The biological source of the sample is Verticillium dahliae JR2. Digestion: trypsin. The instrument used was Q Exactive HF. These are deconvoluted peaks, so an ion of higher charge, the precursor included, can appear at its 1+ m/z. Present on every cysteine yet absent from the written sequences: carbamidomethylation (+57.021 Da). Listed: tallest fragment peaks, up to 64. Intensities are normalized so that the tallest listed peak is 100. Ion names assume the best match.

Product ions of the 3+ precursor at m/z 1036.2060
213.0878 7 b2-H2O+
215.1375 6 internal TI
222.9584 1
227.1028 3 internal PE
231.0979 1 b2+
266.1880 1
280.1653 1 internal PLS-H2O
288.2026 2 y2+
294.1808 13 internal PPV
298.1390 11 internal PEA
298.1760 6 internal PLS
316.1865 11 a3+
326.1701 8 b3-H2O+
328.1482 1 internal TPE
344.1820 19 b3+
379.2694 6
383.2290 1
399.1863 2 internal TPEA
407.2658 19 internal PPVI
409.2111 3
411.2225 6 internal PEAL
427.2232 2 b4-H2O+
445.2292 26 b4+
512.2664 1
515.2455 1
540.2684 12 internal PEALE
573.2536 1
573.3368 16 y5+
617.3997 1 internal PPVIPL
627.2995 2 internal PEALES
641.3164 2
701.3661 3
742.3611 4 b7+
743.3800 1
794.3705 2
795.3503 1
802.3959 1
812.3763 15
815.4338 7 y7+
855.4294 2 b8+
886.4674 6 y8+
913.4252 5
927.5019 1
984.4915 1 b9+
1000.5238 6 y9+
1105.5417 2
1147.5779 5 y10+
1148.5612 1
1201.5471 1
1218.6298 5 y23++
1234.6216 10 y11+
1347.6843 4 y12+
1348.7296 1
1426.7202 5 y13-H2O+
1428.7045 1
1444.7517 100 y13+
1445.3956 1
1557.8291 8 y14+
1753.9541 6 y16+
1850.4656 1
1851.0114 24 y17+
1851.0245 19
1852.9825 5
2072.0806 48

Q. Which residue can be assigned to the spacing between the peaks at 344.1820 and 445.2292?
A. The separation is 101.0472, consistent with threonine (T) at residue mass 101.0477.

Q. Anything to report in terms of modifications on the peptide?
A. Yes. The peptide carries the following: acetylation on the N-terminus.

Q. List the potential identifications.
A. [Acetyl]-STITPEALESGQPPVIPLSFNANQPSTIR 0.99

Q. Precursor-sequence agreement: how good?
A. Expected m/z 1036.2067; deviation -0.7 ppm.